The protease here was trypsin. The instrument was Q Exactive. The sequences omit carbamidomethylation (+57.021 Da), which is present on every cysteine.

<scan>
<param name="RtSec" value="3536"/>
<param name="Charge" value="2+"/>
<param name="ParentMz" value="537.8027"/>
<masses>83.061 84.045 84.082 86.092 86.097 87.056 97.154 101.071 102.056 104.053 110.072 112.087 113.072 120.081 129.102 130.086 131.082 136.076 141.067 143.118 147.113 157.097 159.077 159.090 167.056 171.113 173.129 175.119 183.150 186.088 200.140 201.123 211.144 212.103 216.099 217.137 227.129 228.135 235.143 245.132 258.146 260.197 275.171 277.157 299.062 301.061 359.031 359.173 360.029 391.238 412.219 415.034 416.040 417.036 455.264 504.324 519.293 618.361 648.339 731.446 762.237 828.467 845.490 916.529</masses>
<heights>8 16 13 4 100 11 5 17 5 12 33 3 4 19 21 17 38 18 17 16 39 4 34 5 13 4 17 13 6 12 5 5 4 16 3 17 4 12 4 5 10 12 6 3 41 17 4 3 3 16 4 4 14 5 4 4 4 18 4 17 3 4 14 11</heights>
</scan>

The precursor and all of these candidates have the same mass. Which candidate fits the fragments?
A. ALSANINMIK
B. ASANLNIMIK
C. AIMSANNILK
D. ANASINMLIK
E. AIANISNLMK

Best fit: B
b and y ions matched to peaks: 4 for A, 9 for B, 2 for C, 6 for D and 2 for E.

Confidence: very high, 99%
Assignments: 84.082 imm(K-NH3) | 86.097 imm(L/I) | 87.056 imm(N) | 104.053 imm(M) | 129.102 y1-H2O | 130.086 y1-NH3 | 131.082 a2 | 141.067 b2-H2O | 147.113 y1 | 159.077 b2 | 186.088 internal-AN | 200.140 internal-NL-CO | 212.103 b3-H2O | 217.137 internal-IM-CO | 228.135 internal-NL | 245.132 internal-IM | 260.197 y2 | 359.173 internal-NIM | 391.238 y3 | 455.264 internal-NLNI | 504.324 y4 | 618.361 y5 | 731.446 y6 | 828.467 y7-NH3 | 845.490 y7 | 916.529 y8